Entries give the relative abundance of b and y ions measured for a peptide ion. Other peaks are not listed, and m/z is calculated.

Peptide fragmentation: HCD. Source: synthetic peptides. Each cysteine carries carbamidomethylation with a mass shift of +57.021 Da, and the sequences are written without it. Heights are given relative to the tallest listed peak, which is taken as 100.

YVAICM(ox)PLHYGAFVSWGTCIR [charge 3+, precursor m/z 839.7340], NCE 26
175.119 5 y1
263.139 31 b2
334.176 26 b3
448.234 3 y3
606.303 17 y5
696.826 3 b12++
777.370 5 y13++
792.382 14 y6
879.414 33 y7
882.438 14 y15++
955.956 11 y16++
956.450 5 b16++
978.483 6 y8
1035.971 46 y17++
1092.513 30 y18++
1128.032 100 y19++
1253.609 10 y11

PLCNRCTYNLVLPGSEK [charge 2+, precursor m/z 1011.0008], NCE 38
147.113 10 y1
211.144 7 b2
276.155 7 y2
363.187 17 y3
420.209 15 y4
517.262 100 y5
533.234 7 b8++
590.255 56 b9++
630.346 19 y6
641.319 5 b5
646.797 23 b10++
801.349 1 b6
902.397 4 b7
1065.460 5 b8
1179.503 14 b9
1292.587 12 b10
1391.656 20 b11
1504.740 14 b12

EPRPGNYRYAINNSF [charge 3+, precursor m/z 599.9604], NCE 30
166.086 100 y1
253.118 42 y2
367.161 4 y3
383.204 3 b3
485.746 6 b8++
567.278 6 b9++
594.288 33 y5
602.797 21 b10++
659.339 47 b11++
716.360 90 b12++
773.381 83 b13++
816.898 34 b14++

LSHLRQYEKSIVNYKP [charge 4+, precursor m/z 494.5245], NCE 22
116.071 62 y1
201.123 15 b2
244.166 6 y2
310.674 11 y5++
338.182 9 b3
407.229 7 y3
452.586 19 b11+++
485.609 18 b12+++
508.944 14 y12+++
521.272 28 y4
546.638 28 y13+++
577.977 18 b14+++
578.317 21 b9++
592.325 58 y14+++
620.340 14 y5
620.676 28 b15+++
621.336 100 y15+++
621.833 10 b10++
678.375 8 b11++
727.909 7 b12++
784.931 11 b13++
866.462 31 b14++

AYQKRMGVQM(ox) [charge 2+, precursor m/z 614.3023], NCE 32
166.053 97 y1
235.108 42 b2
294.112 36 y2
363.166 12 b3
393.180 5 y3
433.223 7 y7++
467.750 17 b8++
497.252 39 y8++
531.779 50 b9++
578.784 39 y9++
581.242 10 y5
647.362 32 b5
737.343 50 y6
778.403 15 b6
835.424 30 b7
865.438 70 y7
934.493 100 b8
993.497 55 y8
1062.551 53 b9